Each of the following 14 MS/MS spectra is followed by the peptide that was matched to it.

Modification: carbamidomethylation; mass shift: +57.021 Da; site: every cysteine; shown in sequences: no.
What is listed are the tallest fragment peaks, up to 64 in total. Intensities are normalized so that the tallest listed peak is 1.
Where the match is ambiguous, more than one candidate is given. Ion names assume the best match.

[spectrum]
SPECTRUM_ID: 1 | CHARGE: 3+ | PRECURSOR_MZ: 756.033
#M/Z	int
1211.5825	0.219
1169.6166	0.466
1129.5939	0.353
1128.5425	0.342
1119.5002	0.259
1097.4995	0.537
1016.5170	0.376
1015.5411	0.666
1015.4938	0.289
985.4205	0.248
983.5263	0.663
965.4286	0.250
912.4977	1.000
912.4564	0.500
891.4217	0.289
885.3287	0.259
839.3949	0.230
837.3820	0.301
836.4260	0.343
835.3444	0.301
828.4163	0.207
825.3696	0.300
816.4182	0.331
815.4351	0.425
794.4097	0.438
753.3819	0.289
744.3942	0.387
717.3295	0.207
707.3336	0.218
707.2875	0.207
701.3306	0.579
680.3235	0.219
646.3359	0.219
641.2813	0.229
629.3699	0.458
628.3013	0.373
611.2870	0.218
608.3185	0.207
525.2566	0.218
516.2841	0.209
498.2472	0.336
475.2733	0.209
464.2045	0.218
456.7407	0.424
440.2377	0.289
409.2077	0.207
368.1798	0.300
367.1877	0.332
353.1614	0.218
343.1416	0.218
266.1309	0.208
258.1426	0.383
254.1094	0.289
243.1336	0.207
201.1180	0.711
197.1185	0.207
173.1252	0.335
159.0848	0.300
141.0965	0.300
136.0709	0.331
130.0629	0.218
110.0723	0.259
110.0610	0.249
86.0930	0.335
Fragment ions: 516.2841 y4, 629.3699 y5 +I, 744.3942 y6 +D, 815.4351 y7 +A, 912.4977 y8 +P, 456.7407 y8^2, 983.5263 y9 +A, 1169.6166 y10 +W, 1097.4995 b10, 717.3295 b13-H2O^2, 258.1426 a3, 110.0723 immonium H
Leading candidate: DGLQSSCHVLWAPADINLNR, 90%
Molecular formula: C97H152N30O31S
Explained intensity: 26%
Stretches of unproven order: D1-L10, N17-R20

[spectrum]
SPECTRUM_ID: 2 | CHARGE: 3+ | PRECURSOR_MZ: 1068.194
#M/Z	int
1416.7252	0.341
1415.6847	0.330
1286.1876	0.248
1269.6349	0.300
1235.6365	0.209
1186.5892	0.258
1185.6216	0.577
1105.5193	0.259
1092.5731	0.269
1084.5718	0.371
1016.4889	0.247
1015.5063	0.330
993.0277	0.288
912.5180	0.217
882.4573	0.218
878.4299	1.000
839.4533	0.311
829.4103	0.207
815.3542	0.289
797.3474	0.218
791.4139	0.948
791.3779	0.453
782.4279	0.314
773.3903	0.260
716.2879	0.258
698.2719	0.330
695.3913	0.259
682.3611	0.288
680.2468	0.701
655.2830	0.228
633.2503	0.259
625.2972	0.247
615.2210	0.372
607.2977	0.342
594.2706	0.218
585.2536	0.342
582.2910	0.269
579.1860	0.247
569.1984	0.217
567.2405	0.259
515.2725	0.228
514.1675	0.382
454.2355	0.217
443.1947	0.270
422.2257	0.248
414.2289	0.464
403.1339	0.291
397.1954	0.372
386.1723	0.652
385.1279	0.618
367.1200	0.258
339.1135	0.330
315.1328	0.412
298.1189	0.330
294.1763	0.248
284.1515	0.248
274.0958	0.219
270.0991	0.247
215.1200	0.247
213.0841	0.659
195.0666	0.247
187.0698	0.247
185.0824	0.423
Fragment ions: 294.1763 y2 +FK, 791.4139 y7, 878.4299 y8 +S, 1015.5063 y9 +H, 1415.6847 y13, 829.4103 y15^2 +LE, 993.0277 y18^2 +LTL, 1092.5731 y20^2 +QA, 1185.6216 y21^2 +W, 773.3903 y7-H2O, 1269.6349 y12-NH3, 213.0841 b2-H2O, 385.1279 b4-H2O, 615.2210 b6-H2O, 815.3542 b8-H2O
Leading candidate: ETGDETTVWQALTLLEEGLTHSPSNAQFK, 90%
Molecular formula: C140H216N36O50
Explained intensity: 32%
Stretches of unproven order: E1-V8, Q10-A11, L12-L14, L15-E16, E17-T20, P23-Q27, F28-K29

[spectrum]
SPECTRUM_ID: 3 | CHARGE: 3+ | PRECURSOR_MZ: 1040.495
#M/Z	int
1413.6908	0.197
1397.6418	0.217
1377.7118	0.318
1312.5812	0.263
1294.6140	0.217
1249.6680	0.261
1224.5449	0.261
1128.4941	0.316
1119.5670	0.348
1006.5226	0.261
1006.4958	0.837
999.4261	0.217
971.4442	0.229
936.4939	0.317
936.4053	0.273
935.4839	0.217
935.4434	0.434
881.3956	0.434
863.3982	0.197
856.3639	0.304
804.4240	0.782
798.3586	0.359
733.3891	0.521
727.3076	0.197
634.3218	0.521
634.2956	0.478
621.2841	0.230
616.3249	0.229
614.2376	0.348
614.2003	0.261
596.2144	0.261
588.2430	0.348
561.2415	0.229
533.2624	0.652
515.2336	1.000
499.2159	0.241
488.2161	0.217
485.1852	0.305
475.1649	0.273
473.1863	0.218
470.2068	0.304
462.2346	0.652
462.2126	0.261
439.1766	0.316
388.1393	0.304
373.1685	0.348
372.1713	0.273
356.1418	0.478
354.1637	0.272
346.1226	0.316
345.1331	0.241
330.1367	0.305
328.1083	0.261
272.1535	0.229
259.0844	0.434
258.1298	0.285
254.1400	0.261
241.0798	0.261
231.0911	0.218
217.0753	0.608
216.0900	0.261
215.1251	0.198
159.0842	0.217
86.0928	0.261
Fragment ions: 462.2346 y3 +WEK, 533.2624 y4 +A, 634.3218 y5 +T, 733.3891 y6 +V, 804.4240 y7 +A, 935.4839 y8 +M, 1006.4958 y9 +A, 1119.5670 y10 +I, 999.4261 b9, 1312.5812 b12 +ELA, 258.1298 y4-H2O^2, 1294.6140 y23-NH3^2, 1224.5449 b11-NH3, 346.1226 internal SEE, 356.1418 internal EPE, 475.1649 internal SEEE, 485.1852 internal EPEE, 488.2161 internal TAWE
Leading candidate: AVTNEPEEEELATLSEEEIAMAVTAWEK, 90%
Molecular formula: C134H211N31O52S
Explained intensity: 34%
Stretches of unproven order: A1-E9, E10-A12, T13-E18, W26-K28

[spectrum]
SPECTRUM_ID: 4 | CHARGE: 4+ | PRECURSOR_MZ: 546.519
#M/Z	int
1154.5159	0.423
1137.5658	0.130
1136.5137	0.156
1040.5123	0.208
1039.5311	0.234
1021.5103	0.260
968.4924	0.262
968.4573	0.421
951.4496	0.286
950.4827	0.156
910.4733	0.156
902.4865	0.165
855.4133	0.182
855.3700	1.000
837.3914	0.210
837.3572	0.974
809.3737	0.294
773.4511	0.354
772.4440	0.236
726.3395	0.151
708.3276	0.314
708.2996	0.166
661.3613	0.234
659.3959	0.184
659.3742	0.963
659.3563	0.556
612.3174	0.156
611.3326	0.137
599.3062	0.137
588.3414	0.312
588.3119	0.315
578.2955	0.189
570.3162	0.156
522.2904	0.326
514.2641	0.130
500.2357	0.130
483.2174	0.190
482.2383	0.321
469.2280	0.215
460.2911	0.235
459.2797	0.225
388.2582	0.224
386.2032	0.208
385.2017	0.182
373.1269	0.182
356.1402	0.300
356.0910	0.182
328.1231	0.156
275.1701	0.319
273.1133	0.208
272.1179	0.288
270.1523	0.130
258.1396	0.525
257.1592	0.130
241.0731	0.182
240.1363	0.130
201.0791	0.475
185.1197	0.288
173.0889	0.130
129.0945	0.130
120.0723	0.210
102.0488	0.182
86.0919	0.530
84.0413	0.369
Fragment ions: 275.1701 y2 +QK, 388.2582 y3 +L, 588.3414 y5 +EA, 659.3742 y6 +A, 772.4440 y7 +L, 514.2641 y18^4, 726.3395 b6, 855.3700 b7 +E, 968.4573 b8 +I, 1154.5159 b10 +AD, 257.1592 y2-H2O, 570.3162 y5-H2O, 599.3062 y11-H2O^2, 482.2383 b4-H2O, 483.2174 b4-NH3, 708.3276 b6-H2O, 837.3572 b7-H2O, 951.4496 b8-NH3, 1021.5103 b9-H2O, 1136.5137 b10-H2O, 469.2280 internal PEEI
Leading candidate: EDVRPEEIADQELAEALQK, 99%
Molecular formula: C92H151N25O36
Explained intensity: 42%
Stretches of unproven order: D2-E6, A9-D10, Q11-E12, E15-A16, Q18-K19

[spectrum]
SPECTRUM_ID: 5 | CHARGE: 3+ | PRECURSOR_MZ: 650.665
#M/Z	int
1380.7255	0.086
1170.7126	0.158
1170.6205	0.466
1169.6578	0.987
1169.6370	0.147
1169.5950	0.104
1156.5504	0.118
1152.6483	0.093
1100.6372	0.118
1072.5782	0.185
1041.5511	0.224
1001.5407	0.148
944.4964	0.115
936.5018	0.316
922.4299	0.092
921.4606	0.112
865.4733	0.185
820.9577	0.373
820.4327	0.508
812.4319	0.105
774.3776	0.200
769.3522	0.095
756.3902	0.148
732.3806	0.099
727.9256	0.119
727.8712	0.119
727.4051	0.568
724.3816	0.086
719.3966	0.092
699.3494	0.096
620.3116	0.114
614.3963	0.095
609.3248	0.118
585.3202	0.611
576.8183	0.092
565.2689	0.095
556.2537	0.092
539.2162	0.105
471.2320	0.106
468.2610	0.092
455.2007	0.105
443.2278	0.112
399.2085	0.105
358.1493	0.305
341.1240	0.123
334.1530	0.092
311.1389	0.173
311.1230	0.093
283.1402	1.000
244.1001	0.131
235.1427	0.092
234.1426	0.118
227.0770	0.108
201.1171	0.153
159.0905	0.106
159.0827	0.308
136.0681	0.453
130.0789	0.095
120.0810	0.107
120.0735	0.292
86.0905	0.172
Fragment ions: 234.1426 y2 +SK, 614.3963 y6, 1072.5782 y10, 1169.6370 y11 +P, 585.3202 y11^2, 727.4051 y14^2 +GNL, 820.4327 y15^2 +W, 311.1389 b2 +YF, 576.8183 y11-NH3^2, 283.1402 a2, 358.1493 internal WGN, 471.2320 internal WGNL, 120.0810 immonium F, 159.0905 immonium W
Leading candidate: YFWGNLPGMNRPVIASK, 90%
Molecular formula: C91H136N24O22S
Explained intensity: 34%
Stretches of unproven order: Y1-F2, G4-L6, G8-R11, P12-A15, S16-K17

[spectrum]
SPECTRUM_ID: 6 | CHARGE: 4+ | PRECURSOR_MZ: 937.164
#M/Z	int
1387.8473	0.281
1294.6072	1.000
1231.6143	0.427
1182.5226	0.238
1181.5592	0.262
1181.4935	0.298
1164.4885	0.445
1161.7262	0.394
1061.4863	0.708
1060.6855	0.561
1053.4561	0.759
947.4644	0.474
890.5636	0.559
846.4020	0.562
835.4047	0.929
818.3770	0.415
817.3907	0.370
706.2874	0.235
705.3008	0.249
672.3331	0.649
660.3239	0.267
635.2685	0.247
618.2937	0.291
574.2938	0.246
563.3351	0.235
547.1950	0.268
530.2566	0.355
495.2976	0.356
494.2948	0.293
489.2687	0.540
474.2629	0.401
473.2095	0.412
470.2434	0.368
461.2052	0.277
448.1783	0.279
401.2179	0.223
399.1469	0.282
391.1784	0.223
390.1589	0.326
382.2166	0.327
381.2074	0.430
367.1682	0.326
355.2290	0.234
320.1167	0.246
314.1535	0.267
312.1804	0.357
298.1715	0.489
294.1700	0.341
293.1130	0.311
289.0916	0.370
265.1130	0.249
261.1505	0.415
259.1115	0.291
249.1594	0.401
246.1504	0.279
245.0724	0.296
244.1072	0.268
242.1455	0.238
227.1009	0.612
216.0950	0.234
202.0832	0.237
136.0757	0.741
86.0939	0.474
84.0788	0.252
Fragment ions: 261.1505 y2 +NK, 489.2687 y4 +DL, 618.2937 y5 +E, 1053.4561 y8 +CQF, 1181.4935 y9 +Q, 1294.6072 y10 +I, 298.1715 b3 +SPL, 672.3331 b6 +TIC, 835.4047 b7 +Y, 1061.4863 b9 +PE, 1164.4885 y9-NH3, 381.2074 b4-H2O, 494.2948 b5-H2O, 817.3907 b7-H2O, 216.0950 internal AGS, 84.0788 immonium K-NH3, 86.0939 immonium L/I, 136.0757 immonium Y
Leading candidate: SPLTICYPEYAGSNTYEEAAAYIQCQFEDLNK, 90%
Molecular formula: C165H241N39O57S2
Explained intensity: 38%
Stretches of unproven order: S1-L3, T4-C6, P8-E9, Y10-Y22, C25-F27, D29-L30, N31-K32

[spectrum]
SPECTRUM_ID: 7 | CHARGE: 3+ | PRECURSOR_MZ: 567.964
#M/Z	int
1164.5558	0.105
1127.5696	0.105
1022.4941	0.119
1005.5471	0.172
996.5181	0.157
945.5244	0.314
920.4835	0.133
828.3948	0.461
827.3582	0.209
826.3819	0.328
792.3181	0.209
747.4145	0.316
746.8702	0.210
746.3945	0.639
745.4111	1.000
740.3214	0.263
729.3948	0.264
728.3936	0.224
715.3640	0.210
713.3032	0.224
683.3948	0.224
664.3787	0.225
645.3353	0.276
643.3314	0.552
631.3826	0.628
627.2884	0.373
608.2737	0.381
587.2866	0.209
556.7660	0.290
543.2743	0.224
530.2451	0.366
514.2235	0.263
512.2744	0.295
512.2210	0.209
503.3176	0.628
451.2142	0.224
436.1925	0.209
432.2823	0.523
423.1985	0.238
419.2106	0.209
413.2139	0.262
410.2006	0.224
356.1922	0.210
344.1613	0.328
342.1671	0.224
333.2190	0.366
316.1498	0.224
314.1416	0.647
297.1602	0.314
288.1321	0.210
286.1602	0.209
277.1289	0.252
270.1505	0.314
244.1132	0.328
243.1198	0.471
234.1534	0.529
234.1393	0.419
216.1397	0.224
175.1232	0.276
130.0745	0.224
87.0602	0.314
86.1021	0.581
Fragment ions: 333.2190 y3 +VSK, 432.2823 y4 +V, 503.3176 y5 +A, 631.3826 y6 +Q, 745.4111 y7 +N, 945.5244 y9 +SL, 288.1321 b2 +WT, 530.2451 b4 +NQ, 643.3314 b5 +L, 728.3936 y7-NH3, 512.2210 b4-H2O, 740.3214 b6-NH3, 826.3819 b7-H2O, 827.3582 b7-NH3, 356.1922 internal NQL, 413.2139 internal NQAV
Leading candidate: WTNQLNSLNQAVVSK, 99%
Molecular formula: C74H120N22O24
Explained intensity: 33%
Stretches of unproven order: W1-T2, N3-Q4, S7-L8, V13-K15

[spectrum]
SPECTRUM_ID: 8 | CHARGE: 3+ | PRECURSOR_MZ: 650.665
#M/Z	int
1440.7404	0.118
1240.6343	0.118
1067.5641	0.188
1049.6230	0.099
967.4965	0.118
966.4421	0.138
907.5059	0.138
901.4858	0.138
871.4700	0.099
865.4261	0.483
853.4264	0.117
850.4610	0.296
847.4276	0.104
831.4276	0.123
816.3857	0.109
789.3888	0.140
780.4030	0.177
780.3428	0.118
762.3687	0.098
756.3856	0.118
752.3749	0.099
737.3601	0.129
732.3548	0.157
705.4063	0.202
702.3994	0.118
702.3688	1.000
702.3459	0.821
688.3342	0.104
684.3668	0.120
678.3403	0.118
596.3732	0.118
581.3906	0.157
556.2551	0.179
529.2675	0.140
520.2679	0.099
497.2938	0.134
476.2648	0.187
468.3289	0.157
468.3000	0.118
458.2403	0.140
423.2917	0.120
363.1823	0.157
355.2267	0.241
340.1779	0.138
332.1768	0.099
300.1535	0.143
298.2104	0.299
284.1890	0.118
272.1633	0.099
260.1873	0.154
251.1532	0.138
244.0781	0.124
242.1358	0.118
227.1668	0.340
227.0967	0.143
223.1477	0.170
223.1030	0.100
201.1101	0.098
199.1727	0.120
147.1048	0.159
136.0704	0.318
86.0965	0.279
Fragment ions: 363.1823 y3 +TDK, 476.2648 y4 +L, 702.3688 y6 +PE, 865.4261 y7 +Y, 298.2104 b3 +LLA, 581.3906 b6 +VAI, 684.3668 y6-H2O, 847.4276 y7-H2O, 1067.5641 b11-H2O, 556.2551 internal PELTD, 86.0965 immonium L/I
Leading candidate: LLAVAIGADCTYPELTDK, 90%
Molecular formula: C86H140N20O29S
Explained intensity: 29%
Stretches of unproven order: L1-A3, V4-I6, G7-T11, P13-E14, T16-K18

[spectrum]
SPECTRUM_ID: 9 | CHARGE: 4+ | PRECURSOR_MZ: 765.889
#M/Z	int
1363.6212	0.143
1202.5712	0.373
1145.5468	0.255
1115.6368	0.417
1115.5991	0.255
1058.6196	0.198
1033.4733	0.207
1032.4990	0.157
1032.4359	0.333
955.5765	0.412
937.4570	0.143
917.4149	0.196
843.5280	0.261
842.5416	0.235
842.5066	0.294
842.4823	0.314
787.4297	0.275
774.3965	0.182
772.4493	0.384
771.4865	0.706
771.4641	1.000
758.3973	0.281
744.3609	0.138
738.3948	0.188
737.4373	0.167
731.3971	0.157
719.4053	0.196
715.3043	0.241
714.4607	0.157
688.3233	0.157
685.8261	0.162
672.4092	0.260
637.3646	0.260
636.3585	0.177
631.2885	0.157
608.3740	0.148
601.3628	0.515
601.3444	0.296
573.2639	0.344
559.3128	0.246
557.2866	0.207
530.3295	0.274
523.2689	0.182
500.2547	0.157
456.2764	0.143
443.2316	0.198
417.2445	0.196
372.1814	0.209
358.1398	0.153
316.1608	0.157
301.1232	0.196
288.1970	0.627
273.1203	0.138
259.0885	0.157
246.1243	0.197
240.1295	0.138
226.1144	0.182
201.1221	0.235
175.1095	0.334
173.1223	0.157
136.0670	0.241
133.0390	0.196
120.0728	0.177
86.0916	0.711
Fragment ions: 417.2445 y3 +EIR, 530.3295 y4 +L, 601.3628 y5 +A, 714.4607 y6 +L, 771.4641 y7 +G, 842.5066 y8 +A, 955.5765 y9 +L, 1115.6368 y10 +C, 758.3973 b7, 1145.5468 b10 +CNL, 573.2639 b10^2, 1202.5712 b11 +G
Leading candidate: YHGLSSLCNLGCVLSNGLCLAGLALEIR, 90%
Molecular formula: C131H218N38O40S3
Explained intensity: 27%
Stretches of unproven order: Y1-L7, C8-L10, C12-L18, E26-R28

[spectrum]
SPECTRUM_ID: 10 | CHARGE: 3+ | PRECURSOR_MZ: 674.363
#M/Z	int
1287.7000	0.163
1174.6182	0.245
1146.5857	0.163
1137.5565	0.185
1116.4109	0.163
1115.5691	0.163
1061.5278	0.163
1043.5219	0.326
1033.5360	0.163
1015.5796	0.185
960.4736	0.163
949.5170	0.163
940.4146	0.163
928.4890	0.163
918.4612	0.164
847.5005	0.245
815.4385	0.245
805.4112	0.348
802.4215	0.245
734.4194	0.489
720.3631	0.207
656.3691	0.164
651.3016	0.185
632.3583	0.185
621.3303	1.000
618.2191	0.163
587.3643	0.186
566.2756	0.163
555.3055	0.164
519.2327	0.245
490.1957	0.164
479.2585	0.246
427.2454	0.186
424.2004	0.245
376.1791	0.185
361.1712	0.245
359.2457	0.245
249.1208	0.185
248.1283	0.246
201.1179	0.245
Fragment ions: 359.2457 y3 +ALR, 621.3303 y5 +FD, 734.4194 y6 +L, 847.5005 y7 +L, 1061.5278 b12, 1174.6182 b13 +L, 1287.7000 b14 +L, 1043.5219 b12-H2O, 1033.5360 a12
Leading candidate: IAAGLGPSYSGSLLLFDALR, 90%
Molecular formula: C93H149N23O27
Explained intensity: 33%
Stretches of unproven order: I1-S12, F16-D17, A18-R20

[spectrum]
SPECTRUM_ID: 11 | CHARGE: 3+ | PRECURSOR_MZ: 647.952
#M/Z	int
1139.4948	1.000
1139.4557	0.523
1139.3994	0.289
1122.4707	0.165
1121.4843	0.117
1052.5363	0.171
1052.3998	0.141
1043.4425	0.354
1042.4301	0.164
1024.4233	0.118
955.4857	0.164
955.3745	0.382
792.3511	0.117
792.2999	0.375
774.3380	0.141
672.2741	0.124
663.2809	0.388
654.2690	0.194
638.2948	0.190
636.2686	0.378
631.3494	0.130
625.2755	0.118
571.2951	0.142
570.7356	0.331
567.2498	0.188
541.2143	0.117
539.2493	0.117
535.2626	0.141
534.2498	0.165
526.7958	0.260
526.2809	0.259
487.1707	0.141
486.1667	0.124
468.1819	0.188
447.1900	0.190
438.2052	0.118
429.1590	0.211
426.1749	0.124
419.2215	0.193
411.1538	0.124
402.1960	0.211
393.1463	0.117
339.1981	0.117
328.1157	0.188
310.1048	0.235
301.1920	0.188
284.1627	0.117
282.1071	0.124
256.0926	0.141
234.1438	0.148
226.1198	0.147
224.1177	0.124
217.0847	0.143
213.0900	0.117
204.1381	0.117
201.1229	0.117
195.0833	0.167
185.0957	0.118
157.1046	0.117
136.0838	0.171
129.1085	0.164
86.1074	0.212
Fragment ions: 234.1438 y2 +SK, 419.2215 y4 +QG, 534.2498 y5 +D, 792.3511 y7 +EE, 1042.4301 y9 +SY, 1139.4948 y10 +P, 402.1960 y4-NH3, 774.3380 y7-H2O, 1024.4233 y9-H2O, 1121.4843 y10-H2O, 1122.4707 y10-NH3, 213.0900 b2-H2O, 328.1157 b3-H2O, 429.1590 b4-H2O, 672.2741 b7-H2O
Leading candidate: [Acetyl]-STDTGVSLPSYEEDQGSK, 90%
Molecular formula: C80H124N20O36
Explained intensity: 26%
Stretches of unproven order: S1-L8, S10-Y11, Q15-G16, S17-K18

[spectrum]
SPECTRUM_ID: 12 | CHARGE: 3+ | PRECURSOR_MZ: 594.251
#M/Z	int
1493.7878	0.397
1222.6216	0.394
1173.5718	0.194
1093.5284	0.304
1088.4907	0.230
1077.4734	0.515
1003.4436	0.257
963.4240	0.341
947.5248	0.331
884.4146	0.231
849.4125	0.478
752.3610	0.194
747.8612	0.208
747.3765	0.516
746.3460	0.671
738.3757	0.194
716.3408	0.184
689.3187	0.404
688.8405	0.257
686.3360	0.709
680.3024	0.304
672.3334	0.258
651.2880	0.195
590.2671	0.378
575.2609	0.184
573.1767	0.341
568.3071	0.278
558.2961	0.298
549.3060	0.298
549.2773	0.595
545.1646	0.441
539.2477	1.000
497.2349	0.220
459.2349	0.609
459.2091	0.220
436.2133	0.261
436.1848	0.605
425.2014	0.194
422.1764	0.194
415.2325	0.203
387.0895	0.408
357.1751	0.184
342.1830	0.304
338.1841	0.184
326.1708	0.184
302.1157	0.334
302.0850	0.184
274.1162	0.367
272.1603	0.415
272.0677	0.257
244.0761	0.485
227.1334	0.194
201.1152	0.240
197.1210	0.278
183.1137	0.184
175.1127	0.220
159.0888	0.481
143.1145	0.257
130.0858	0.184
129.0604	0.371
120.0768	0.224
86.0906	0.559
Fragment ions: 549.2773 y4, 686.3360 y5 +H, 849.4125 y6 +Y, 425.2014 y6^2, 1077.4734 y8 +NN, 539.2477 y8^2, 688.8405 y10^2 +WL, 746.3460 y11^2 +D, 272.0677 b2-H2O, 387.0895 b3-H2O, 573.1767 b4-H2O, 159.0888 immonium W
Leading candidate: ECDWLNNYHLTCR, 99%
Molecular formula: C75H109N23O24S2
Explained intensity: 29%
Stretches of unproven order: E1-C2, W4-L5, L10-R13

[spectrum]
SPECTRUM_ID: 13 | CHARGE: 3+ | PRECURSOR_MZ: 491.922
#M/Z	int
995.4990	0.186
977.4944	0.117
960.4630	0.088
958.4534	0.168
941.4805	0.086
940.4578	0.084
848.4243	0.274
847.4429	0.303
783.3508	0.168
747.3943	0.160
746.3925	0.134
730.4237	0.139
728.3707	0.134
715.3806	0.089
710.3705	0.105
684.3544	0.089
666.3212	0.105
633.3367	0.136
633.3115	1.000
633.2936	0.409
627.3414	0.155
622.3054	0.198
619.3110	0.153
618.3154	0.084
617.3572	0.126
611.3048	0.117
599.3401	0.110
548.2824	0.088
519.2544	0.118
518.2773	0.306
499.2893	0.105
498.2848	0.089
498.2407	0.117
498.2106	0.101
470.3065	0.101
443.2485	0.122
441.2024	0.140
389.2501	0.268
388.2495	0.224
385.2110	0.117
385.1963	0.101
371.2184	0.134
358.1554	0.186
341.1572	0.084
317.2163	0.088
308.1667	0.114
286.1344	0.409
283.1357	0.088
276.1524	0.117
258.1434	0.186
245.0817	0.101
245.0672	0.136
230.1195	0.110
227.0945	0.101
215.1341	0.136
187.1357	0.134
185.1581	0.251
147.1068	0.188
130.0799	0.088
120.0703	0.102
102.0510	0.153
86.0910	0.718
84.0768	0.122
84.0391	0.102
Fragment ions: 276.1524 y2 +EK, 518.2773 y4 +EL, 633.3115 y5 +D, 746.3925 y6 +L, 847.4429 y7 +T, 385.2110 b4, 498.2848 b5 +L, 627.3414 b6 +E, 728.3707 b7 +T, 258.1434 y2-H2O, 622.3054 y11-H2O^2, 710.3705 b7-H2O, 599.3401 a6
Leading candidate: VIDGLETLDELEK, 99%
Molecular formula: C64H108N14O25
Explained intensity: 27%
Stretches of unproven order: V1-G4, E10-L11, E12-K13

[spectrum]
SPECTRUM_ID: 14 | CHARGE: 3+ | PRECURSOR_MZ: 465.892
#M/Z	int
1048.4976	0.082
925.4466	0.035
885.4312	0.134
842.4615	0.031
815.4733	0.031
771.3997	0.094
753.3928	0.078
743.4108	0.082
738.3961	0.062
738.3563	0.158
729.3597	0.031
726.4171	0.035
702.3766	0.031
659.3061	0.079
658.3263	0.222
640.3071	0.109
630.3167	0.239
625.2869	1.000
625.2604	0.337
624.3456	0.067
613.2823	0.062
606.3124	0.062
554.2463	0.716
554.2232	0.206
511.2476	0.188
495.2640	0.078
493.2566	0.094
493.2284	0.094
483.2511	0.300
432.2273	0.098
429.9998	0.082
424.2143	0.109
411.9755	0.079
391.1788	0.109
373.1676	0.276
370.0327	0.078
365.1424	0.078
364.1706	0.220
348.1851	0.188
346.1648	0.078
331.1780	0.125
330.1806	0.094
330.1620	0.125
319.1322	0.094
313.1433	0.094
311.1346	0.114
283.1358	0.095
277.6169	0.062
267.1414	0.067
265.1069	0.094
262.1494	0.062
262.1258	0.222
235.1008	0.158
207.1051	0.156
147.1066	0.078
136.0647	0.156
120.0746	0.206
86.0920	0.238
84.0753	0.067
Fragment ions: 391.1788 y3 +EDK, 554.2463 y4 +Y, 625.2869 y5 +A, 313.1433 y5^2, 738.3563 y6 +L, 885.4312 y7 +F, 1048.4976 y8 +Y, 348.1851 b3 +FSL, 511.2476 b4 +Y, 658.3263 b5 +F, 771.3997 b6 +L, 842.4615 b7 +A, 373.1676 y3-H2O, 330.1806 b3-H2O, 640.3071 b5-H2O, 753.3928 b6-H2O, 743.4108 a6, 311.1346 internal YF
Leading candidate: FSLYFLAYEDK, 99%
Molecular formula: C69H94N12O19
Explained intensity: 45%
Stretches of unproven order: F1-L3, E9-K11

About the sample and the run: Origin (species): Homo sapiens. Deep one-shot shotgun proteome profiling of a human induced pluripotent stem cell line using a two-meter monolithic silica C18 capillary column without prefractionation. Measurements were done in triplicate to build a customized protein database; there are no experimental groups. Tryptic digest of 4 µg cell lysate injected directly onto a 2 m, 100 µm i.d. monolithic silica C18 capillary column; 8 h gradient at 500 nL/min; TripleTOF 5600; triplicate measurements. Protease for the digest: trypsin. Spectrometer: TripleTOF 5600.